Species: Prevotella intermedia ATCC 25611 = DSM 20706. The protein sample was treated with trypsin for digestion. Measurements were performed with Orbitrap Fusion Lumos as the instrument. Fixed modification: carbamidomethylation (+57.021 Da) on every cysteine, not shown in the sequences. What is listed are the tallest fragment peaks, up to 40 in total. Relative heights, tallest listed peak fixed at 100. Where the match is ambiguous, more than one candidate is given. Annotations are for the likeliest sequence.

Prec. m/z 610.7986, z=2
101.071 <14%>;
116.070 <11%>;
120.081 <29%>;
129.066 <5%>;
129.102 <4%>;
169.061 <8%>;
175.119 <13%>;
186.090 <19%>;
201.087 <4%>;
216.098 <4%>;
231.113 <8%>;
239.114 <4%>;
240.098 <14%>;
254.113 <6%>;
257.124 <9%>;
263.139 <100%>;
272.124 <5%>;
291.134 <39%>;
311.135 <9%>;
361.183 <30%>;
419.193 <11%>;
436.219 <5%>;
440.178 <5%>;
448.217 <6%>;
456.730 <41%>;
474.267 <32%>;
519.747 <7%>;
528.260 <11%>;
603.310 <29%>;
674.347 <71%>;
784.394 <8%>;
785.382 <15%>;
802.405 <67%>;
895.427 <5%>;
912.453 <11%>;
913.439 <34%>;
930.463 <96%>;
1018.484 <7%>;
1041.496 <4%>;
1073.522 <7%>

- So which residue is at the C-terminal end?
  Arginine [R].

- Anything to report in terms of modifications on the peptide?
  Affirmative: methylation on E2.

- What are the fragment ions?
  Imm-Q (101.071), Imm-F (120.081), y1 (175.119), int(AE) (201.087), int(E[Methyl]Q-18) (254.113), int(QQ) (257.124), a2 (263.139), int(E[Methyl]Q) (272.124), b2 (291.134), y3 (361.183), b3 (419.193), y8-18^2 (456.730), y4 (474.267), y9-18^2 (528.260), y5 (603.310), y6 (674.347), y7-18 (784.394), y7-17 (785.382), y7 (802.405), y8-18 (912.453), y8-17 (913.439), y8 (930.463), y9 (1073.522)

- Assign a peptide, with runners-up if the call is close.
  FE[Methyl]QQAELGER 90%